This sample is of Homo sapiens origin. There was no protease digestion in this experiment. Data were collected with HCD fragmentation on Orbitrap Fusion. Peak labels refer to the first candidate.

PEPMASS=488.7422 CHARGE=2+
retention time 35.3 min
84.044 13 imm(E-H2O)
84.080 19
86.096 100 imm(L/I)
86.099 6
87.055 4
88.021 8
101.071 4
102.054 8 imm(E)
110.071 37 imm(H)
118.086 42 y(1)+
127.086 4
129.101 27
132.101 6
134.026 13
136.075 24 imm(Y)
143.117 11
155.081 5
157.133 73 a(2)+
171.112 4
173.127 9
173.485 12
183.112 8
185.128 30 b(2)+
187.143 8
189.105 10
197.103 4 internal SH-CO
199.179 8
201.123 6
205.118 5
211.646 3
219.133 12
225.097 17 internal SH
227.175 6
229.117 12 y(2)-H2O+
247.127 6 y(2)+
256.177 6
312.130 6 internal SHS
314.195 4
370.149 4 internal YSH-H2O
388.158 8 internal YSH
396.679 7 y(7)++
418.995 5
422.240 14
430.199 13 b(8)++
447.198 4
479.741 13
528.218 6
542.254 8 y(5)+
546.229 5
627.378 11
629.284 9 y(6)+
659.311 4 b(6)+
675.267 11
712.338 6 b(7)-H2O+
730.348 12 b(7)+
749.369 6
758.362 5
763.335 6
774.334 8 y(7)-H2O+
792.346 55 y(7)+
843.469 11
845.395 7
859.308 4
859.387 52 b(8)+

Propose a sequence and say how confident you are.
ALYSHSAEV (prob. 0.99)

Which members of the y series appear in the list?
y1, y2, y5, y6 and y7.